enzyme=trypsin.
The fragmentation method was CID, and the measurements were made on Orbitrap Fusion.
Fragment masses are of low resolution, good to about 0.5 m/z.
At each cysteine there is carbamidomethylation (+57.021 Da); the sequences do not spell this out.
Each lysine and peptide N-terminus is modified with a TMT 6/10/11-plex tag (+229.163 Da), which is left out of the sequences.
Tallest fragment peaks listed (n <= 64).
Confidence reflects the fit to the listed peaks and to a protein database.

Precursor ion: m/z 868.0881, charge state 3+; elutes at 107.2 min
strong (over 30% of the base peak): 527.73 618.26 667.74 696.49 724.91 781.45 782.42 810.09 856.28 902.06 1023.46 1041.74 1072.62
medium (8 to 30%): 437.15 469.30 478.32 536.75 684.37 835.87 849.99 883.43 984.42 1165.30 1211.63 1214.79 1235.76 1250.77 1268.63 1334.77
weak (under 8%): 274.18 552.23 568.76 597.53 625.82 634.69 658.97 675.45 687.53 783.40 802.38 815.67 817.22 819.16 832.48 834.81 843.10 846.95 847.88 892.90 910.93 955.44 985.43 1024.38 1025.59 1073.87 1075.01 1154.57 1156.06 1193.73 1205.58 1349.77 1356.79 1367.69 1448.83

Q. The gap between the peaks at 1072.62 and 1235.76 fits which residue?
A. The residue matching the gap of 163.14 is tyrosine (Y), residue mass 163.06.

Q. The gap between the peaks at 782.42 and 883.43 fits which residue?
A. The observed gap, 101.01, agrees with the residue mass of threonine (T), 101.05.

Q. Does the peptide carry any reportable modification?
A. No, none to report.

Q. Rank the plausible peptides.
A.
  DPNQSTTVYVGGLGTTDDDYVR, probability 0.99

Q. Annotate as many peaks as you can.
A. 274.18 is y2 | 552.23 is y4 | 782.42 is y6 | 883.43 is y7 | 984.42 is y8 | 1154.57 is y10 | 1211.63 is y11 | 1268.63 is y12 | 1367.69 is y13 | 815.67 is y15^2 | 1072.62 is b8 | 536.75 is b8^2 | 1235.76 is b9 | 1334.77 is b10 | 696.49 is b11^2 | 1448.83 is b12 | 724.91 is b12^2 | 781.45 is b13^2 | 810.09 is b14^2 | 1165.30 is b20^2 | 1214.79 is b21^2 | 597.53 is y11-H2O^2 | 625.82 is y12-H2O^2 | 1349.77 is y13-H2O | 675.45 is y13-H2O^2 | 687.53 is b11-H2O^2 | 902.06 is b16-H2O^2 | 1156.06 is b20-H2O^2 | 437.15 is y3 or b6^2 | 684.37 is b4 or y13^2 | 783.40 is y6 13C | 985.43 is y8 13C

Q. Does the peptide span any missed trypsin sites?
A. The peptide contains none.